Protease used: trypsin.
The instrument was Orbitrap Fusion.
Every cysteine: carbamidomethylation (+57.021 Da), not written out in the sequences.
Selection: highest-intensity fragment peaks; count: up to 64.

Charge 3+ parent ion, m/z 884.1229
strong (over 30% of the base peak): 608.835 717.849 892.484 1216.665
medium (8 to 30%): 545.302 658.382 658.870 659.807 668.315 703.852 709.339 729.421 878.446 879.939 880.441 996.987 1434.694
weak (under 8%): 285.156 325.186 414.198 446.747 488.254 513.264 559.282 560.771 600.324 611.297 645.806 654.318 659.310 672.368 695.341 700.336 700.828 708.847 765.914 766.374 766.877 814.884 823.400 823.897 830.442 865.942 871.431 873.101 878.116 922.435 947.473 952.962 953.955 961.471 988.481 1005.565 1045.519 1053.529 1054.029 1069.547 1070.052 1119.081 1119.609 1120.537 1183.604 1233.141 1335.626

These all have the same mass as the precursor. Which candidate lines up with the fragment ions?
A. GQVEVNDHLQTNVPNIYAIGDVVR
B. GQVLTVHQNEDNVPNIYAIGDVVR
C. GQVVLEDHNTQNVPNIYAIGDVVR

(A)
b and y ion matches: 30 for A, 23 for B and 24 for C.

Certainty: 99%
Annotation:
b3	285.156
internal PNI	325.186
b4	414.198
y8²⁺	446.747
b5	513.264
y5	545.302
internal PNIYA	559.282
b10²⁺	560.771
y11-NH3²⁺	600.324
y11²⁺	608.835
b11²⁺	611.297
y6	658.382
b12-H2O²⁺	659.310
b12-NH3²⁺	659.807
b12²⁺	668.315
internal PNIYAI	672.368
b13-H2O²⁺	708.847
b13-NH3²⁺	709.339
b13²⁺	717.849
y7	729.421
y14²⁺	765.914
b14²⁺	766.374
b14²⁺ isotope	766.877
b15-NH3²⁺	814.884
b15²⁺	823.400
b15²⁺ isotope	823.897
b16-NH3²⁺	871.431
p-H2O³⁺	878.116
p-NH3³⁺	878.446
b16²⁺	879.939
b16²⁺ isotope	880.441
y8	892.484
b17-NH3²⁺	952.962
b17²⁺	961.471
b18-NH3²⁺	988.481
b18²⁺	996.987
y9	1005.565
b19²⁺	1053.529
b19²⁺ isotope	1054.029
y19²⁺	1069.547
y19²⁺ isotope	1070.052
y20²⁺	1119.081
y10	1119.609
b10	1120.537
y21²⁺	1183.604
y11	1216.665
y22²⁺	1233.141
b12	1335.626
b13	1434.694